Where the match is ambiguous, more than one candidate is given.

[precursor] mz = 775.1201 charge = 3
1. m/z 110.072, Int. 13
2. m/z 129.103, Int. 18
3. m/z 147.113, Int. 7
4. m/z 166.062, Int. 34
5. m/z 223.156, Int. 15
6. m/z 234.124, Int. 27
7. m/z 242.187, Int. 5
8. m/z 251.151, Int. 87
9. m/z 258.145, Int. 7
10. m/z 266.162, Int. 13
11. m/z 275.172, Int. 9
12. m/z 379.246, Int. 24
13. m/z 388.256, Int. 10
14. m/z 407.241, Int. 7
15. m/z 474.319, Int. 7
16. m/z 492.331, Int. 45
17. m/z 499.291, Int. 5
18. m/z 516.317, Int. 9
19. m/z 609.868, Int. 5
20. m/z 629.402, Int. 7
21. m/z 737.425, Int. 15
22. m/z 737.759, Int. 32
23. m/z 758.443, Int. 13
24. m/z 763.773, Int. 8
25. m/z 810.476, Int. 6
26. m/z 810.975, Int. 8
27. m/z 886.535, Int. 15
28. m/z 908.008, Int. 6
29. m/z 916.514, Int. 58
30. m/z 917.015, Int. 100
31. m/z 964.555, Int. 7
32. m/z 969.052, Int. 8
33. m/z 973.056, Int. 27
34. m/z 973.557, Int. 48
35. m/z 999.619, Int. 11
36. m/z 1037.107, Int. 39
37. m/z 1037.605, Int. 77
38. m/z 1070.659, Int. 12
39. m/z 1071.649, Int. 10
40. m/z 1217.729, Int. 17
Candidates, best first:
* IHKLPDTTSIFALKEIQLQK	confident
Theoretical neutral mass: 2322.3311 Da | Error: +3.2 ppm | Intensity explained: 88% | Backbone bonds with an ion: 15 of 19 | Protein match: Cyclin-dependent kinase 16 (CDK16, Q00536) | Organism: Homo sapiens | Measured neutral mass: 2322.338 Da | Order taken from the database: P5-D6, T7-I10
Peaks accounted for: 917.02 y16++ isotope, 251.15 b2, 1037.61 y18++ isotope, 916.51 y16++, 973.56 y17++ isotope, 492.33 b4, 1037.11 y18++, 737.76 y19+++ isotope, 973.06 y17++, 379.25 b3, 129.10 y1-H2O, 1217.73 y10, 886.54 y7, 737.43 y19+++, 223.16 a2, 110.07 H immonium, 758.44 y6, 266.16 internal-HK, 1070.66 y9, 999.62 y8, 388.26 y3, 516.32 y4, 275.17 y2, 810.98 y14++ isotope, 258.15 y2-NH3, 474.32 b4-H2O, 629.40 y5, 147.11 y1, 810.48 y14++, 908.01 y16-NH3++, 242.19 internal-KL, 499.29 y4-NH3

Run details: The sample derives from Homo sapiens. Proteolytic enzyme: trypsin. The fragmentation method was HCD.